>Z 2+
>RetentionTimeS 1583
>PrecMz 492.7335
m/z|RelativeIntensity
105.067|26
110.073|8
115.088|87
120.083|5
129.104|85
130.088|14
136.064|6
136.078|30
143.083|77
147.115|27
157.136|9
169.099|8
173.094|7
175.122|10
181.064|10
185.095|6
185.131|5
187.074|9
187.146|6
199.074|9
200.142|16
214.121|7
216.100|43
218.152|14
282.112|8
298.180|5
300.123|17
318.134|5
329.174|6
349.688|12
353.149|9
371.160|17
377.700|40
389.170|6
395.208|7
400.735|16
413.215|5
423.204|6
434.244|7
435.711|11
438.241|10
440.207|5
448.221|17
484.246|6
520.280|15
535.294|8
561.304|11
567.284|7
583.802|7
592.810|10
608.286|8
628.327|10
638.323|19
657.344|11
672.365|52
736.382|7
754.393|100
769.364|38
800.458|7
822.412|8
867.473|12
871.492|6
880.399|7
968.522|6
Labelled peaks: 147.115 -> y1 +K, 218.152 -> y2 +A, 438.241 -> y4 +GY, 567.284 -> y5 +E, 638.323 -> y6 +A, 769.364 -> y7 +M, 216.100 -> b2 +SQ, 129.104 -> y1-H2O, 130.088 -> y1-NH3, 200.142 -> y2-H2O, 880.399 -> y8-NH3, 440.207 -> y8-H2O 2+, 199.074 -> b2-NH3, 136.078 -> immonium Y
Assignment: SQMAEGYAK
Match probability: 0.99
Formula: C41H65N11O15S; Calculated monoisotopic mass: 983.4382 Da; Precursor error: +14.4 ppm; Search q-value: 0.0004; Protein match: Arsenate reductase (C122C_0745, A0ABP2B944); Species: Leuconostoc gasicomitatum; Stretches of unproven order: S1-Q2, G6-Y7

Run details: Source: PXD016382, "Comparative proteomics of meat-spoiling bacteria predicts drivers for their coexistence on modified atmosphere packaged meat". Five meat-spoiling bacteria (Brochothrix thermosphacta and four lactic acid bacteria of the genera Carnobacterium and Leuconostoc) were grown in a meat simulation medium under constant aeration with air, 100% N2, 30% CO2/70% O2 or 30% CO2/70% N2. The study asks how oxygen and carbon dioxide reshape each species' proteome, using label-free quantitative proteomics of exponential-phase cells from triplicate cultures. Sample details: material: bacterial cells; medium: meat simulation medium; time: exponential growth phase. The proteins were cleaved with trypsin. Fragmentation was carried out by HCD, with Q Exactive HF-X as the instrument.